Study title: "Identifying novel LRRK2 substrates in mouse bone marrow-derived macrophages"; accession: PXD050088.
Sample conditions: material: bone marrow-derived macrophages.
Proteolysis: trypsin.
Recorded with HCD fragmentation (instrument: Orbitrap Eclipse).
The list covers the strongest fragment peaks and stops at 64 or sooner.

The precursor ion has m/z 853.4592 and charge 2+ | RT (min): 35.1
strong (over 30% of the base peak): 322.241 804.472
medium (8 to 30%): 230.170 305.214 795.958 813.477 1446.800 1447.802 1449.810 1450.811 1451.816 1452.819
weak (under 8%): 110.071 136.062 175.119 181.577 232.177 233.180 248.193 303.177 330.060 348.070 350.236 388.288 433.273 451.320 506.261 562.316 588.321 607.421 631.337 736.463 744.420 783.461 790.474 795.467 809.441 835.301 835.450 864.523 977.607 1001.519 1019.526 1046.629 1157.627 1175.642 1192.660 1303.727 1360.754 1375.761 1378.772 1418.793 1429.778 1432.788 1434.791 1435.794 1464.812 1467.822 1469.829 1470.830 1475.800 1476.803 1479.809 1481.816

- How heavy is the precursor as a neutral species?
  In daltons, 1704.904, from (m/z − 1.00728) × 2.

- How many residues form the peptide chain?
  Residues: 8.

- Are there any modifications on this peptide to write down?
  Yes, a TMTpro tag on the N-terminus, phosphorylation on S3 and a TMTpro tag on K8.

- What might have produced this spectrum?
    (+304.21)-QES(+79.97)LQERK(+304.21) (0.99)

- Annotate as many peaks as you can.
  804.472,precursor-H3PO4²⁺
305.214,intact tag
451.320,y1
433.273,b1
977.607,y5
1046.629,y6-H3PO4
607.421,y2
631.337,b3-H3PO4
562.316,b2
1157.627,b7-H3PO4
864.523,y4
744.420,b4-H3PO4
1001.519,b6-H3PO4
736.463,y3

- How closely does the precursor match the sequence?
  m/z (calc) = 853.4601; error = -1.1 ppm.

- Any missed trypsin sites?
  The peptide has 1, after R7.

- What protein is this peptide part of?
  Lipid droplet-regulating VLDL assembly factor AUP1 (Aup1, P70295), residues 383 to 390.

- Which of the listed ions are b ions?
  b1 and b2.